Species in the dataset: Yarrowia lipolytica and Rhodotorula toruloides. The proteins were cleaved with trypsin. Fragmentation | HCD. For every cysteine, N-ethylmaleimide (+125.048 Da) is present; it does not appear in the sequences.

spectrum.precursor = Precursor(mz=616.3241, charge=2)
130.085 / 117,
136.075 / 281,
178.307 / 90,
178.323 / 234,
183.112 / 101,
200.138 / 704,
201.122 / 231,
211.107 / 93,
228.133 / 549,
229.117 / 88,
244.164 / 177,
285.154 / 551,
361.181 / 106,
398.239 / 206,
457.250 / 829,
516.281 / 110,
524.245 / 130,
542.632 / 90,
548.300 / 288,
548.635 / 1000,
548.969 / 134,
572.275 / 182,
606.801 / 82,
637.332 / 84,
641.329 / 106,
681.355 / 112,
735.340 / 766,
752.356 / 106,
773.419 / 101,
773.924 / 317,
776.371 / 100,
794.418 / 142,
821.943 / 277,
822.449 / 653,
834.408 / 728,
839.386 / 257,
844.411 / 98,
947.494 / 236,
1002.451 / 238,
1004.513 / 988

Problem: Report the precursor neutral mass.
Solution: 1230.634 Da, which is the difference m/z − 1.00728 multiplied by 2.

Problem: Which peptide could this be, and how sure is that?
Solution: NLGLVYDPNAR (0.99)

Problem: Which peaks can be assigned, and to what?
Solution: 457.25 (y4); 572.28 (y5); 735.34 (y6); 834.41 (y7); 947.49 (y8); 1004.51 (y9); 228.13 (b2); 285.15 (b3); 398.24 (b4); 211.11 (b2-NH3); 200.14 (a2); 136.08 (immonium Y)

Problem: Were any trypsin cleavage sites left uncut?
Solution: Zero missed sites.